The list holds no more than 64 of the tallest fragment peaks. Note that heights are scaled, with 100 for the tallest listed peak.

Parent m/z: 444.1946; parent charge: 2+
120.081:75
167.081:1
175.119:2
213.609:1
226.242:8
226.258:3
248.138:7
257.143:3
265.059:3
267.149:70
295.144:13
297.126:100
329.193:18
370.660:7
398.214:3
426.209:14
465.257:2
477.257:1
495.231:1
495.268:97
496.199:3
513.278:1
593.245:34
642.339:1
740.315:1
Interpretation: FFPS[Phospho]PGR, firm, 99%
Modifications: phosphorylation on S4 | Mass error: +0.9 ppm | Observed mass: 886.375 Da | Residues whose order the peaks leave open: P3-S4, P5-G6
Fragment annotation:
imm(F): 120.081
y1: 175.119
y5-H3PO4 2+: 248.138
int. PS[Phospho]: 265.059
a2: 267.149
b2: 295.144
y5 2+: 297.126
y3: 329.193
y6 2+: 370.660
y4-H3PO4: 398.214
y5-H3PO4: 495.268
y5: 593.245
y6-H3PO4: 642.339
y6: 740.315

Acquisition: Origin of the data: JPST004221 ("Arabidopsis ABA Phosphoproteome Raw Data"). organism=Arabidopsis thaliana. Conditions of this sample: strain: Col-0; genotype: wild type; material: shoot; treatment: abscisic acid (ABA); dose: 50 µM; time: 90 min; extract: phosphopeptide enrichment (HAMMOC). Proteins were proteolysed with trypsin. The spectra come from Q Exactive, and fragmentation was by HCD.